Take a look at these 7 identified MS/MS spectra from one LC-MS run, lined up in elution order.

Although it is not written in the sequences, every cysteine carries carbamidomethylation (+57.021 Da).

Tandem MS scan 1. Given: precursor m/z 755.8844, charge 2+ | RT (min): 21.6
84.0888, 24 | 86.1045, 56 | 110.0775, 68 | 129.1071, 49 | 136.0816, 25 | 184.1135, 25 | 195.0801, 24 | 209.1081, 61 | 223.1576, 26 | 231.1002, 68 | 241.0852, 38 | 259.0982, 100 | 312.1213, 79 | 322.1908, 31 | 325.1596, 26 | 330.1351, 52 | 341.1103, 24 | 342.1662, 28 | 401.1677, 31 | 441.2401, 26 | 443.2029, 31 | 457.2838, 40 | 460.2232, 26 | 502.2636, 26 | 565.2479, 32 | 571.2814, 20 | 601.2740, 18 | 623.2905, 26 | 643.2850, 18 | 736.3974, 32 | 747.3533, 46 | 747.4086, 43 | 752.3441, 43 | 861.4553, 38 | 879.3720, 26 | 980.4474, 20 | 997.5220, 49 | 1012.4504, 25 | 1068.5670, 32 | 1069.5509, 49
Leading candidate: EEALAHLDESGIVK
Confidence in the match: 90%
Next best: none
Mass error: -8.8 ppm
Ions assigned:
84.0888, 24 (none) | 86.1045, 56 (none) | 110.0775, 68 (none) | 129.1071, 49 (none) | 136.0816, 25 (none) | 184.1135, 25 (none) | 195.0801, 24 (none) | 209.1081, 61 (none) | 223.1576, 26 (none) | 231.1002, 68 (a2) | 241.0852, 38 (b2-H2O) | 259.0982, 100 (b2) | 312.1213, 79 (b3-H2O) | 322.1908, 31 (internal LAH) | 325.1596, 26 (none) | 330.1351, 52 (b3) | 341.1103, 24 (none) | 342.1662, 28 (none) | 401.1677, 31 (none) | 441.2401, 26 (none) | 443.2029, 31 (b4) | 457.2838, 40 (none) | 460.2232, 26 (none) | 502.2636, 26 (none) | 565.2479, 32 (none) | 571.2814, 20 (none) | 601.2740, 18 (none) | 623.2905, 26 (none) | 643.2850, 18 (none) | 736.3974, 32 (none) | 747.3533, 46 (p-NH3 2+) | 747.4086, 43 (y7) | 752.3441, 43 (none) | 861.4553, 38 (none) | 879.3720, 26 (none) | 980.4474, 20 (none) | 997.5220, 49 (y9) | 1012.4504, 25 (none) | 1068.5670, 32 (y10) | 1069.5509, 49 (none)

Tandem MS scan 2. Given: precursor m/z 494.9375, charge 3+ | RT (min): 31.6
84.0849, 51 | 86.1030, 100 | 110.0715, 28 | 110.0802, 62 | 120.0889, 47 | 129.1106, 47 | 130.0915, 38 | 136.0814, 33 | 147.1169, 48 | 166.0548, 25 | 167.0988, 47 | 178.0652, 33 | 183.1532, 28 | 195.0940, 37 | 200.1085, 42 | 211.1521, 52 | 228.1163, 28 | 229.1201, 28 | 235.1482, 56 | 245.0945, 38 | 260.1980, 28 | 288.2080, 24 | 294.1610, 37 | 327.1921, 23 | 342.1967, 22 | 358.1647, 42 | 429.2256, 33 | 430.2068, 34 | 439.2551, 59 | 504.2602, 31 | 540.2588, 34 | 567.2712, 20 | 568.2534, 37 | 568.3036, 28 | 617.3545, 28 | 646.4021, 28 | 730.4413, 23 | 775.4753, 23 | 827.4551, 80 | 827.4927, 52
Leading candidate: AQYVGHPLLDEIK
Confidence in the match: 99%
Next best: none
Mass error: +1.9 ppm
Ions assigned:
84.0849, 51 (none) | 86.1030, 100 (none) | 110.0715, 28 (imm H) | 110.0802, 62 (none) | 120.0889, 47 (none) | 129.1106, 47 (none) | 130.0915, 38 (none) | 136.0814, 33 (none) | 147.1169, 48 (y1) | 166.0548, 25 (none) | 167.0988, 47 (none) | 178.0652, 33 (none) | 183.1532, 28 (none) | 195.0940, 37 (none) | 200.1085, 42 (b2) | 211.1521, 52 (none) | 228.1163, 28 (none) | 229.1201, 28 (none) | 235.1482, 56 (none) | 245.0945, 38 (none) | 260.1980, 28 (y2) | 288.2080, 24 (none) | 294.1610, 37 (none) | 327.1921, 23 (none) | 342.1967, 22 (none) | 358.1647, 42 (none) | 429.2256, 33 (none) | 430.2068, 34 (none) | 439.2551, 59 (none) | 504.2602, 31 (y4) | 540.2588, 34 (none) | 567.2712, 20 (none) | 568.2534, 37 (none) | 568.3036, 28 (none) | 617.3545, 28 (y5) | 646.4021, 28 (none) | 730.4413, 23 (y6) | 775.4753, 23 (none) | 827.4551, 80 (none) | 827.4927, 52 (y7)

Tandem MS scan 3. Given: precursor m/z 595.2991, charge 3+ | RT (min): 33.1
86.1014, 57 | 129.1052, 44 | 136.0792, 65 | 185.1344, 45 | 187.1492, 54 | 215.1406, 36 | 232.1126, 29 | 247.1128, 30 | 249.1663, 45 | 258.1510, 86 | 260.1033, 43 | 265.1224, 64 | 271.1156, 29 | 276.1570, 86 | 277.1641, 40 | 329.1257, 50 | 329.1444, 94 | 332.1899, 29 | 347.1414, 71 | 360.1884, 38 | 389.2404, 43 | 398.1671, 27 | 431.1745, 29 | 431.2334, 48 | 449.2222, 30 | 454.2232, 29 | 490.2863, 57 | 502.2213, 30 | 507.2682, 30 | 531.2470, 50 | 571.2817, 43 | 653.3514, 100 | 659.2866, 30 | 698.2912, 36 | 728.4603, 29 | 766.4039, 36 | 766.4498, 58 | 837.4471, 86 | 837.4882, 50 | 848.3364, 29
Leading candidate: VCSVSGSGNVAIYTIEK
Confidence in the match: 99%
Next best: none
Mass error: -3.8 ppm
Ions assigned:
86.1014, 57 (none) | 129.1052, 44 (y1-H2O) | 136.0792, 65 (none) | 185.1344, 45 (none) | 187.1492, 54 (none) | 215.1406, 36 (none) | 232.1126, 29 (a2) | 247.1128, 30 (none) | 249.1663, 45 (none) | 258.1510, 86 (y2-H2O) | 260.1033, 43 (b2) | 265.1224, 64 (none) | 271.1156, 29 (none) | 276.1570, 86 (y2) | 277.1641, 40 (none) | 329.1257, 50 (b3-H2O) | 329.1444, 94 (none) | 332.1899, 29 (none) | 347.1414, 71 (b3) | 360.1884, 38 (none) | 389.2404, 43 (y3) | 398.1671, 27 (none) | 431.1745, 29 (none) | 431.2334, 48 (none) | 449.2222, 30 (none) | 454.2232, 29 (none) | 490.2863, 57 (y4) | 502.2213, 30 (none) | 507.2682, 30 (none) | 531.2470, 50 (none) | 571.2817, 43 (none) | 653.3514, 100 (y5) | 659.2866, 30 (b7-H2O) | 698.2912, 36 (none) | 728.4603, 29 (none) | 766.4039, 36 (none) | 766.4498, 58 (y6) | 837.4471, 86 (none) | 837.4882, 50 (y7) | 848.3364, 29 (b9)

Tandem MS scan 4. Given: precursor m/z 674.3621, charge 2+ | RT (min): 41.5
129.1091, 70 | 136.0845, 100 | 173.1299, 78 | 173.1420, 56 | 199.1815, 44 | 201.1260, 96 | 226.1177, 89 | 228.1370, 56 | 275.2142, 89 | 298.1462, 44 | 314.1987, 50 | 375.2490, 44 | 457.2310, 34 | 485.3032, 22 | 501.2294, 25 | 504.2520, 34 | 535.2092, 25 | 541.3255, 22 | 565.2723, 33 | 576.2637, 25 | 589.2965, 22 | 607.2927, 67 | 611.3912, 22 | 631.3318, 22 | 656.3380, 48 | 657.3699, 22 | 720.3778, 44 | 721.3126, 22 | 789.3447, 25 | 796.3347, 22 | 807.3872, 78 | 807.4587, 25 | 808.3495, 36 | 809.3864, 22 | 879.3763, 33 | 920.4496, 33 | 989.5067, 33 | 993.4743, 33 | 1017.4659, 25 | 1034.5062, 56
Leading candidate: SLLNISIGCDKK
Confidence in the match: 99%
Next best: none
Mass error: -9.7 ppm
Ions assigned:
129.1091, 70 (none) | 136.0845, 100 (none) | 173.1299, 78 (a2) | 173.1420, 56 (none) | 199.1815, 44 (none) | 201.1260, 96 (b2) | 226.1177, 89 (none) | 228.1370, 56 (none) | 275.2142, 89 (y2) | 298.1462, 44 (none) | 314.1987, 50 (b3) | 375.2490, 44 (none) | 457.2310, 34 (none) | 485.3032, 22 (none) | 501.2294, 25 (none) | 504.2520, 34 (none) | 535.2092, 25 (none) | 541.3255, 22 (b5) | 565.2723, 33 (none) | 576.2637, 25 (none) | 589.2965, 22 (y5-H2O) | 607.2927, 67 (y5) | 611.3912, 22 (none) | 631.3318, 22 (none) | 656.3380, 48 (none) | 657.3699, 22 (none) | 720.3778, 44 (y6) | 721.3126, 22 (none) | 789.3447, 25 (none) | 796.3347, 22 (none) | 807.3872, 78 (y7) | 807.4587, 25 (none) | 808.3495, 36 (none) | 809.3864, 22 (none) | 879.3763, 33 (none) | 920.4496, 33 (none) | 989.5067, 33 (none) | 993.4743, 33 (none) | 1017.4659, 25 (y9-NH3) | 1034.5062, 56 (y9)

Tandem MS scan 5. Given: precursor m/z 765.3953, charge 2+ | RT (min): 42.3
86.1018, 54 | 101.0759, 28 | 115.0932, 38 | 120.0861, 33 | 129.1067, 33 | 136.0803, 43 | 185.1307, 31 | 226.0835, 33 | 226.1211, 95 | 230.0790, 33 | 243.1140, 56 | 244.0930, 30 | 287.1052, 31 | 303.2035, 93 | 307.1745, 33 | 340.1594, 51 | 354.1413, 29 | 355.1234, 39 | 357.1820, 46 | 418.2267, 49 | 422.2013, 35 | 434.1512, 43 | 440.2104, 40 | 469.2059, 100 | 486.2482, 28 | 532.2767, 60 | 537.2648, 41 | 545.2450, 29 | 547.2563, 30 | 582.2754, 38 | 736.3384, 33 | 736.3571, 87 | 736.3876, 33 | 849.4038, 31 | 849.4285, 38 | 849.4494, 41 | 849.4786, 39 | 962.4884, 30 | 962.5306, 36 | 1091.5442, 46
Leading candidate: VPQNEIIGFNDGVK
Confidence in the match: 99%
Next best: none
Mass error: -8.2 ppm
Ions assigned:
86.1018, 54 (none) | 101.0759, 28 (none) | 115.0932, 38 (none) | 120.0861, 33 (none) | 129.1067, 33 (none) | 136.0803, 43 (none) | 185.1307, 31 (none) | 226.0835, 33 (none) | 226.1211, 95 (none) | 230.0790, 33 (none) | 243.1140, 56 (none) | 244.0930, 30 (none) | 287.1052, 31 (none) | 303.2035, 93 (y3) | 307.1745, 33 (b3-H2O) | 340.1594, 51 (internal PQN) | 354.1413, 29 (none) | 355.1234, 39 (none) | 357.1820, 46 (internal NEI) | 418.2267, 49 (y4) | 422.2013, 35 (b4-NH3) | 434.1512, 43 (none) | 440.2104, 40 (none) | 469.2059, 100 (internal PQNE) | 486.2482, 28 (none) | 532.2767, 60 (y5) | 537.2648, 41 (y10-H2O 2+) | 545.2450, 29 (none) | 547.2563, 30 (none) | 582.2754, 38 (none) | 736.3384, 33 (none) | 736.3571, 87 (y7) | 736.3876, 33 (none) | 849.4038, 31 (none) | 849.4285, 38 (none) | 849.4494, 41 (y8) | 849.4786, 39 (none) | 962.4884, 30 (none) | 962.5306, 36 (y9) | 1091.5442, 46 (y10)

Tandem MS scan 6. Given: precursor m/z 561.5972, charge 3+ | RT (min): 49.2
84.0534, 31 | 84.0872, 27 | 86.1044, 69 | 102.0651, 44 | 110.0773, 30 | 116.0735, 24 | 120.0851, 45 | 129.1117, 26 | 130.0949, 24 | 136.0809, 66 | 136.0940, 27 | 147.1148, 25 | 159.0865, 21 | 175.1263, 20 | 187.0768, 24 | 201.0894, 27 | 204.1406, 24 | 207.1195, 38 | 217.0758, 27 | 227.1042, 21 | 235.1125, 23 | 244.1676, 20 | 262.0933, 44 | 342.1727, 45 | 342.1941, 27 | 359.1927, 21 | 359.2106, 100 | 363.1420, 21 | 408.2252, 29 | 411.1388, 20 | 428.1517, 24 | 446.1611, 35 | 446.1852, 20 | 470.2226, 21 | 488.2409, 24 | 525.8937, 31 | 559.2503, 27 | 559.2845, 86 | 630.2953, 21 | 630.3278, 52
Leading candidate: M(+15.99)NTTILEAYAAEPSR
Confidence in the match: 90%
Next best: none
Mass error: -16.8 ppm
Ions assigned:
84.0534, 31 (none) | 84.0872, 27 (none) | 86.1044, 69 (none) | 102.0651, 44 (none) | 110.0773, 30 (none) | 116.0735, 24 (none) | 120.0851, 45 (none) | 129.1117, 26 (none) | 130.0949, 24 (none) | 136.0809, 66 (none) | 136.0940, 27 (none) | 147.1148, 25 (none) | 159.0865, 21 (none) | 175.1263, 20 (y1) | 187.0768, 24 (none) | 201.0894, 27 (none) | 204.1406, 24 (none) | 207.1195, 38 (none) | 217.0758, 27 (none) | 227.1042, 21 (none) | 235.1125, 23 (none) | 244.1676, 20 (none) | 262.0933, 44 (b2) | 342.1727, 45 (y3-NH3) | 342.1941, 27 (none) | 359.1927, 21 (none) | 359.2106, 100 (y3) | 363.1420, 21 (b3) | 408.2252, 29 (none) | 411.1388, 20 (none) | 428.1517, 24 (none) | 446.1611, 35 (b4-H2O) | 446.1852, 20 (none) | 470.2226, 21 (y4-H2O) | 488.2409, 24 (y4) | 525.8937, 31 (none) | 559.2503, 27 (b5-H2O) | 559.2845, 86 (y5) | 630.2953, 21 (none) | 630.3278, 52 (y6)

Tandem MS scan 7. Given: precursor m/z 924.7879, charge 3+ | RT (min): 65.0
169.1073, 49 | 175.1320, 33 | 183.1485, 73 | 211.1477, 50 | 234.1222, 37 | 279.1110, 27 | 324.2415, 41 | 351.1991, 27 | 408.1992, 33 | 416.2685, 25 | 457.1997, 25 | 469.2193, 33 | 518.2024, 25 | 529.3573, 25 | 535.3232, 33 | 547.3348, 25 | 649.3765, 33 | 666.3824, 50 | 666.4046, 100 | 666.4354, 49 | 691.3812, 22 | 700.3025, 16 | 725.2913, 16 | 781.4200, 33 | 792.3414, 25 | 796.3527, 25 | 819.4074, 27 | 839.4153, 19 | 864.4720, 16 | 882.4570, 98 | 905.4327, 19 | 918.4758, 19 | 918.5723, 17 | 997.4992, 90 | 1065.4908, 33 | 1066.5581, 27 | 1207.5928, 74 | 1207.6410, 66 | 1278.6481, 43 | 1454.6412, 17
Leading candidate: ASAPLIAQQEENQNAPIDTDHLIQR
Confidence in the match: 90%
Next best: none
Mass error: -15.1 ppm
Ions assigned:
169.1073, 49 (none) | 175.1320, 33 (none) | 183.1485, 73 (none) | 211.1477, 50 (none) | 234.1222, 37 (none) | 279.1110, 27 (none) | 324.2415, 41 (none) | 351.1991, 27 (none) | 408.1992, 33 (none) | 416.2685, 25 (y3) | 457.1997, 25 (internal AQQE) | 469.2193, 33 (none) | 518.2024, 25 (none) | 529.3573, 25 (y4) | 535.3232, 33 (b6-H2O) | 547.3348, 25 (none) | 649.3765, 33 (y5-NH3) | 666.3824, 50 (none) | 666.4046, 100 (y5) | 666.4354, 49 (none) | 691.3812, 22 (none) | 700.3025, 16 (none) | 725.2913, 16 (none) | 781.4200, 33 (y6) | 792.3414, 25 (none) | 796.3527, 25 (none) | 819.4074, 27 (none) | 839.4153, 19 (none) | 864.4720, 16 (y7-H2O) | 882.4570, 98 (y7) | 905.4327, 19 (none) | 918.4758, 19 (none) | 918.5723, 17 (none) | 997.4992, 90 (y8) | 1065.4908, 33 (none) | 1066.5581, 27 (none) | 1207.5928, 74 (none) | 1207.6410, 66 (y10) | 1278.6481, 43 (y11) | 1454.6412, 17 (none)

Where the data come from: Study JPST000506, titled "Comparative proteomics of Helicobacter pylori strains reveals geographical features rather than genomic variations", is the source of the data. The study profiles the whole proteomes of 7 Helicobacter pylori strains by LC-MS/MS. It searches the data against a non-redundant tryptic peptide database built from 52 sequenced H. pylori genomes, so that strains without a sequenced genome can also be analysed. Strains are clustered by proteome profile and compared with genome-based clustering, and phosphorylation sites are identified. Sample details: organism: Helicobacter pylori. Protein cleavage by trypsin.